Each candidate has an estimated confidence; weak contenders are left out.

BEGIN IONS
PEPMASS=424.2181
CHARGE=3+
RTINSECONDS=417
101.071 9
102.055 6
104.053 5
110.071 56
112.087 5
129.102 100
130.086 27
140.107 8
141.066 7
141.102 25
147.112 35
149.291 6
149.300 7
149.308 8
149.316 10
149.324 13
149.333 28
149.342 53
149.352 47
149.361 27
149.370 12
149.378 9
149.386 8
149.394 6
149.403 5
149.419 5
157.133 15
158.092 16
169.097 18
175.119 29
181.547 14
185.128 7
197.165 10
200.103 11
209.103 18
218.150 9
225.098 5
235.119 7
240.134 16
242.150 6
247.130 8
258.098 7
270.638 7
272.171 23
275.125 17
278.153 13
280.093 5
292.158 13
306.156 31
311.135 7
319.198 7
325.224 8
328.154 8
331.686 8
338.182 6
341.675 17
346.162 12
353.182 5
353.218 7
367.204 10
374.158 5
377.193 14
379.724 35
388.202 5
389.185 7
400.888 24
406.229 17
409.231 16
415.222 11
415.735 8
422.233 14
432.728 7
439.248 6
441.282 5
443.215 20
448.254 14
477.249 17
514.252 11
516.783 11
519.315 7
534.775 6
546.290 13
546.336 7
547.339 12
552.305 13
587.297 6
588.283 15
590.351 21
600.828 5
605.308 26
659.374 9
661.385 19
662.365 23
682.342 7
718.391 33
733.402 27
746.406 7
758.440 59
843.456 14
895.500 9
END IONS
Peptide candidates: {"NAQNPSLHHPR": "good, 90%"}
Formula: C53H83N21O16; Calculated monoisotopic mass: 1269.6327 Da; Error: -0.2 ppm; Bonds covered: 7 of 10; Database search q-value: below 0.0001; Protein's organism: Homo sapiens; Order taken from the database: N1-N4
Labelled peaks: imm(Q) at 101.07; imm(H) at 110.07; imm(R-NH3) at 112.09; a2 at 158.09; y1 at 175.12; y2 at 272.17; y3 at 409.23; y7++ at 422.23; y9-NH3++ at 534.78; y4 at 546.29; y5 at 659.37; y6 at 746.41; y7 at 843.46
Probable co-eluting peptide: APAHHPAAISTAK (3+), giving y1 at 147.11; b2 at 169.10; y2 at 218.15; b3 at 240.13; y3 at 319.20; b4 at 377.19; y4 at 406.23; b5 at 514.25; y5 at 519.32; y6 at 590.35; y7 at 661.39; b7 at 682.34; y8 at 758.44; y9 at 895.50

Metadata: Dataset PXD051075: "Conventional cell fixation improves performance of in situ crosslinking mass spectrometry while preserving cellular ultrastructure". Species listed for the study: Escherichia coli and Homo sapiens. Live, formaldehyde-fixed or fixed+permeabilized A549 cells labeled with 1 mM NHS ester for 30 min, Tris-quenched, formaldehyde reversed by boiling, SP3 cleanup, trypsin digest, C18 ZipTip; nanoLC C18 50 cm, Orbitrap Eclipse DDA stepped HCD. Experimental condition: strain: A549; material: cells; treatment: 4% formaldehyde fixation; dose: 1 mM labeling reagent; time: 30 min labeling; medium: Ham's F-12K with 10% FBS. Proteins were cut into peptides with trypsin. MS/MS on Orbitrap Eclipse, fragmentation by HCD.